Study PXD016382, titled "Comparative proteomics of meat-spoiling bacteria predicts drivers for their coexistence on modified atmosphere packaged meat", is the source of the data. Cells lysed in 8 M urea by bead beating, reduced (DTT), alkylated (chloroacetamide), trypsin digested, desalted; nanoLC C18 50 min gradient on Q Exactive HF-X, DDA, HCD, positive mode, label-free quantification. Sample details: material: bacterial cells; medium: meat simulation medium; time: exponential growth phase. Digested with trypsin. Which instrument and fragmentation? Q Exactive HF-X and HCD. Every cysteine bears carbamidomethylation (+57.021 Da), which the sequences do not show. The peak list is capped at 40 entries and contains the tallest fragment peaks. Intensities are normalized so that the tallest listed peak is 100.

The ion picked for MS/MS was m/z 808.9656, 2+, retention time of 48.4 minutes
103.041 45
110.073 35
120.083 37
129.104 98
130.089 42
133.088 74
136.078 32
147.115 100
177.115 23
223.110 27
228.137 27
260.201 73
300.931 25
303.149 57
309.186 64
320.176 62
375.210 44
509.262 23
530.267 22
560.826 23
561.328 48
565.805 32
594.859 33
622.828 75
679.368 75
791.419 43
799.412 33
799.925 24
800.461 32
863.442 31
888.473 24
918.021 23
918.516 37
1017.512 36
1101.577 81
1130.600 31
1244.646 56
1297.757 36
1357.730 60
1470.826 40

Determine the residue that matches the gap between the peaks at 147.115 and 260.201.
Gap 113.086: leucine or isoleucine (L/I), residue mass 113.084.

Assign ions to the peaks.
m/z 147.115: y1 +K
m/z 260.201: y2 +L
m/z 1297.757: y11
m/z 320.176: b2 +YR
m/z 888.473: b7
m/z 1017.512: b8 +E
m/z 509.262: b8 2+
m/z 1130.600: b9 +L
m/z 565.805: b9 2+
m/z 1244.646: b10 +N
m/z 622.828: b10 2+
m/z 1357.730: b11 +L
m/z 679.368: b11 2+
m/z 1470.826: b12 +L
m/z 129.104: y1-H2O
m/z 130.089: y1-NH3
m/z 303.149: b2-NH3
m/z 228.137: int. LN
m/z 136.078: immonium Y

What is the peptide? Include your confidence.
{"YRPLTQEELNLLK": "99%"}

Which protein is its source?
Pseudouridine synthase (MX635_11940, A0AAW8RFX1, Carnobacterium divergens), residues 225 to 237; it is shared, with other genes numbering 1.

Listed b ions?
b2, b7, b8, b9, b10, b11 and b12.

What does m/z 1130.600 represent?
The signal at m/z 1130.600 is annotated b9: the first 9 residues (YRPLTQEEL), charge 1+.